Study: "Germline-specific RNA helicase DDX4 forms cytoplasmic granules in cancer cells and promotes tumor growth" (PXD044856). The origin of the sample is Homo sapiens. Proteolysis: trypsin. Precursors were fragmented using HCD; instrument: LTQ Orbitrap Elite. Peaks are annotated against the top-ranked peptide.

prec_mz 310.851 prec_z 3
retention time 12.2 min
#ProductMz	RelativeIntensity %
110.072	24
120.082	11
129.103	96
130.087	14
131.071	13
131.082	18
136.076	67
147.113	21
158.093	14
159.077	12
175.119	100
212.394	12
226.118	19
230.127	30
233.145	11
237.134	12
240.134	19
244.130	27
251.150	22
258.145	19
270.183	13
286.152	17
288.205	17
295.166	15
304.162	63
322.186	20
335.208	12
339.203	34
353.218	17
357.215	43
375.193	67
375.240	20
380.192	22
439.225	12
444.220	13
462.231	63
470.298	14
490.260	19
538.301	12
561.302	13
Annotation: 129.103 y1-H2O; 130.087 y1-NH3; 131.082 y2^2; 147.113 y1; 244.130 y2-NH3; 339.203 b3-NH3; 375.193 y3; 444.220 y4-H2O; 462.231 y4
ID: KINLSNNK
Confidence: probable
Runners-up: QKLADSLR (outside chance)
Different peptides fit this precursor.
PTMs: none
Formula: C39H71N13O13
Calculated mass: 929.5294 Da
Share of listed intensity explained: 33%
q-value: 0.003
Residues whose order the peaks leave open: K1-L4